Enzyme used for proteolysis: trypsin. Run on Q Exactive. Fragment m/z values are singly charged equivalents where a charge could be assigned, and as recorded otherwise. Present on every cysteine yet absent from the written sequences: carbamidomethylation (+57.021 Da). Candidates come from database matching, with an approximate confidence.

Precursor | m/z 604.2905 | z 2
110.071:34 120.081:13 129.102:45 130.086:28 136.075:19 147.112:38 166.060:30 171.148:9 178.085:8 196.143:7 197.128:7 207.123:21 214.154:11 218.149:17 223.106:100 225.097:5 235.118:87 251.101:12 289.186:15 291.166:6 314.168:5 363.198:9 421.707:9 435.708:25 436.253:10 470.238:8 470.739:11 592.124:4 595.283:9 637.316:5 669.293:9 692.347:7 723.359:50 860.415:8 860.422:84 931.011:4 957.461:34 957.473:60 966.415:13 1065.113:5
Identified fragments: 147.112 is y1 +K, 218.149 is y2 +A, 289.186 is y3 +A, 436.253 is y4 +F, 723.359 is y7 +SAE, 860.422 is y8 +H, 957.473 is y9 +P, 251.101 is b2 +SY, 129.102 is y1-H2O, 130.086 is y1-NH3, 421.707 is y8-H2O^2, 470.238 is y9-H2O^2, 223.106 is a2, 595.283 is prec-H2O^2, 207.123 is int(PH-CO), 225.097 is int(HS), 235.118 is int(PH), 669.293 is int(PHSAEF), 110.071 is immonium H, 120.081 is immonium F, 136.075 is immonium Y
Peptide: SYPHSAEFAAK
Confidence: 0.99
Theoretical neutral mass: 1206.5669 Da
Precursor error: -0.4 ppm
Intensity explained: 76%
Residues the ladder does not order: S1-Y2, S5-E7